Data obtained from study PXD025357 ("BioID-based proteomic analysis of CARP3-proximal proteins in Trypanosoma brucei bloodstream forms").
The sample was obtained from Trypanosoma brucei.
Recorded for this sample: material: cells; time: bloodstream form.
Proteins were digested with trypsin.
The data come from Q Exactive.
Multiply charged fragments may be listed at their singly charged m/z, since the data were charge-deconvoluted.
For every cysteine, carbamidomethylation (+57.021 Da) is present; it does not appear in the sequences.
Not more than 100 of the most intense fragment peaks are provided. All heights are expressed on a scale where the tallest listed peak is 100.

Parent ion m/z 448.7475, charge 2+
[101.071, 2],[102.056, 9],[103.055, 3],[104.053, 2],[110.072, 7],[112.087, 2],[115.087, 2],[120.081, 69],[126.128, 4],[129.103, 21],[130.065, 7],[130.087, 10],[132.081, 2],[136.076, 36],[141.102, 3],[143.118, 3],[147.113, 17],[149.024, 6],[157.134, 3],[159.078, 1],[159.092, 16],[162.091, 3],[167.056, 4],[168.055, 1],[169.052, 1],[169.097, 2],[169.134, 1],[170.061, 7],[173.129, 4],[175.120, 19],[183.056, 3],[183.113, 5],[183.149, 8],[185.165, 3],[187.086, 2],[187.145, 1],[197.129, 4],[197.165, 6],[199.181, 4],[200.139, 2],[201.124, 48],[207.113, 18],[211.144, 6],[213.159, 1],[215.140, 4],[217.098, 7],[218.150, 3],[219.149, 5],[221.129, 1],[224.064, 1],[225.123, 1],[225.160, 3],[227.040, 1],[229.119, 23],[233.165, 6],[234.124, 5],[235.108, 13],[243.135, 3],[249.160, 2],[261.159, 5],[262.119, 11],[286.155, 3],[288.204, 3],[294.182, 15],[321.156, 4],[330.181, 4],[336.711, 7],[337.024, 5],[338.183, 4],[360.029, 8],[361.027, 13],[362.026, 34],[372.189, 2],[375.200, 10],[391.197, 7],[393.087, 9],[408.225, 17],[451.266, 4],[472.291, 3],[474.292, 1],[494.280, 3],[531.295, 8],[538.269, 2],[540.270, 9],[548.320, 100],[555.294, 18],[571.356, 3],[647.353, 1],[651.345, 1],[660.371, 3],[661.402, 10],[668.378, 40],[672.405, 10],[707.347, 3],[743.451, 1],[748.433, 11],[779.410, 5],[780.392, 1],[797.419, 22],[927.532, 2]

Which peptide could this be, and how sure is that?
VELFNFK
Match confidence: 0.99

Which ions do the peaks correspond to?
imm F 120.08, a2 201.12, y5 668.38, b2 229.12, y6 797.42, y1-H2O 129.10, y4 555.29, y3 408.23, y1 147.11, y2 294.18, y1-NH3 130.09, imm E 102.06, y3-NH3 391.20, y6-H2O 779.41, y4-NH3 538.27, y6-NH3 780.39, y5-NH3 651.35